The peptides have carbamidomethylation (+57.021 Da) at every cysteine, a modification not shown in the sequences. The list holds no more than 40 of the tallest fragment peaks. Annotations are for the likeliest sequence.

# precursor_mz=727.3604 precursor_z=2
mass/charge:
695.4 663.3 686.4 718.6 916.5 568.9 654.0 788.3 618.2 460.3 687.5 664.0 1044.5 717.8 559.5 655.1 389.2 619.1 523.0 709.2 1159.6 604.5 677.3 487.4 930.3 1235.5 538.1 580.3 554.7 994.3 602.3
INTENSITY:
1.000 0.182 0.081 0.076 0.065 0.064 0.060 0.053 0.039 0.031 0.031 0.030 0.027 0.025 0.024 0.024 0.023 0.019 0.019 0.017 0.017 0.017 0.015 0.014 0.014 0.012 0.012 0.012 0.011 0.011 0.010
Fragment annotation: 389.2 [y3], 460.3 [y4], 559.5 [y5], 788.3 [y7], 916.5 [y8], 1044.5 [y9], 654.0 [y11^2], 538.1 [b4]
Call: M[Oxidation]M[Oxidation]DKQTQVATIR
How sure: firm
Lower-ranked matches: -
Formula: C58H104N18O21S2
Monoisotopic mass: 1452.7065 Da
Bonds covered: 7 of 11
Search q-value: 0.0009
Source protein: Foldase protein PrsA 2 (prsA2, Q88T16)
Residues: 270-281
Organism: Lactiplantibacillus plantarum
Neutral mass: 1452.706 Da
Order not shown by the fragments: M2-D3, T6-Q7, T10-R12

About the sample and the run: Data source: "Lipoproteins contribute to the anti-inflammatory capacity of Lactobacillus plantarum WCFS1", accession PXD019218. The analysed material came from Lactiplantibacillus plantarum WCFS1. Digested with trypsin. Mass spectrometer: LTQ Orbitrap. Fragmentation method: CID. Fragment tolerance: 0.5 m/z.